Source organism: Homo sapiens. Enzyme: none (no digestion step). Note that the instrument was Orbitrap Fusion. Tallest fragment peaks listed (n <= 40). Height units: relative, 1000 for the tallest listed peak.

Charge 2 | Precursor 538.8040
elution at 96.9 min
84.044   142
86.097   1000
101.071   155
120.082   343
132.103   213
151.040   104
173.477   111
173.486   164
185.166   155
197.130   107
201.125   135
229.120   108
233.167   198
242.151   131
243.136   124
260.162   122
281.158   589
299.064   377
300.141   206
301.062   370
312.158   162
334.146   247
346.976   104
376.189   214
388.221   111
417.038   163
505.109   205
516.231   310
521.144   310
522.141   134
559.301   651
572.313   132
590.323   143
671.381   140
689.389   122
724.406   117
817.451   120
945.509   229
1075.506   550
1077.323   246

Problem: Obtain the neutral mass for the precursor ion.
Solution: (m/z − 1.00728) × 2 = 1075.593 Da.

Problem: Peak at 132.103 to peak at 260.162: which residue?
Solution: Subtraction gives 128.059, which matches the residue mass of glutamine (Q) (128.059).

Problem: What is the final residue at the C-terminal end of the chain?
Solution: L/I, leucine or isoleucine.

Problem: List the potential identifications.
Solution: FLDLTVQQI
Confidence in the match: 0.99

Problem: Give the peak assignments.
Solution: imm. Q-17 84.044, imm. L/I 86.097, imm. Q 101.071, imm. F 120.082, y1 132.103, a2 233.167, y2-18 242.151, y2-17 243.136, y2 260.162, b3 376.189, y3 388.221, b5-18 572.313, b5 590.323, b6-18 671.381, b6 689.389, b7 817.451, b8 945.509

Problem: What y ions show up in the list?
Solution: y1, y2 and y3.

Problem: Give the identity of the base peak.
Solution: m/z 86.097: imm. L/I, the immonium ion of leucine or isoleucine.

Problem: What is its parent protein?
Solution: UTP--glucose-1-phosphate uridylyltransferase (UGP2, Q16851), residues 138 to 146.